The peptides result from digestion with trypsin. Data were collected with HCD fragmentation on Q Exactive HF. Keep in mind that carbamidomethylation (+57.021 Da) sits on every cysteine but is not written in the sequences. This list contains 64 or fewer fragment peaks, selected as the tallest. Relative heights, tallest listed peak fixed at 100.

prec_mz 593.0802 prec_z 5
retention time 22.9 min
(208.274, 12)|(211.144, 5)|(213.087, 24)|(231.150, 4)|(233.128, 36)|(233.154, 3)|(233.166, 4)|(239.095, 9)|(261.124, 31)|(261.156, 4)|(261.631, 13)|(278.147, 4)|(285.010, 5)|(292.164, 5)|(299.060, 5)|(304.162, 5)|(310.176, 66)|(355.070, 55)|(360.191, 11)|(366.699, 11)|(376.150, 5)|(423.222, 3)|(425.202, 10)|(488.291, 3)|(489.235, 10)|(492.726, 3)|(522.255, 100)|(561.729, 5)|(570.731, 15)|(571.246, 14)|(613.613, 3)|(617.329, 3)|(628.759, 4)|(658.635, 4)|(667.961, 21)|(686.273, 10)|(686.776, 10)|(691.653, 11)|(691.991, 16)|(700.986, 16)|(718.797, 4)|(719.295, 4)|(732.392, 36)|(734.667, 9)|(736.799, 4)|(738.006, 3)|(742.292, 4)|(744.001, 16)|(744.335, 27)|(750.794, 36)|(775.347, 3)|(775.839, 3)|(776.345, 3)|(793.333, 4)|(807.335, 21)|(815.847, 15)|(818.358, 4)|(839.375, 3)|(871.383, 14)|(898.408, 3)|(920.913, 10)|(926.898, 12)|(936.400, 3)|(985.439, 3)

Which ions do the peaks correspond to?
ion	m/z
internal PL	211.144
internal PD	213.087
internal PY-CO	233.128
internal PY	261.124
y4^2+	261.631
y2-H2O	292.164
y2	310.176
internal PYV	360.191
y6^2+	366.699
internal PDY	376.150
internal PLPD	423.222
y3	425.202
internal PYVE	489.235
y4	522.255
b9^2+	571.246
b15^3+	613.613
y5-H2O	617.329
b10^2+	628.759
b16^3+	667.961
b11^2+	686.273
b11^2+ isotope	686.776
b17^3+	700.986
b5	719.295
y6	732.392
b18^3+	744.001
b18^3+ isotope	744.335
b12^2+	750.794
b19^3+	776.345
b13^2+	807.335
b6	818.358
b14^2+	871.383

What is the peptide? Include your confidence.
DRWM(ox)NVGHEDDELKPYVEPLPDYK, 0.98

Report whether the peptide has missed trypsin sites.
1, namely after R2.

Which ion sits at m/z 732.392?
The identity of the m/z 732.392 peak is y6: the last 6 residues (PLPDYK), charge 1+.

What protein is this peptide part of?
Serine/threonine-protein kinase MARK2 (MARK2, Q7KZI7), residues 301 to 324.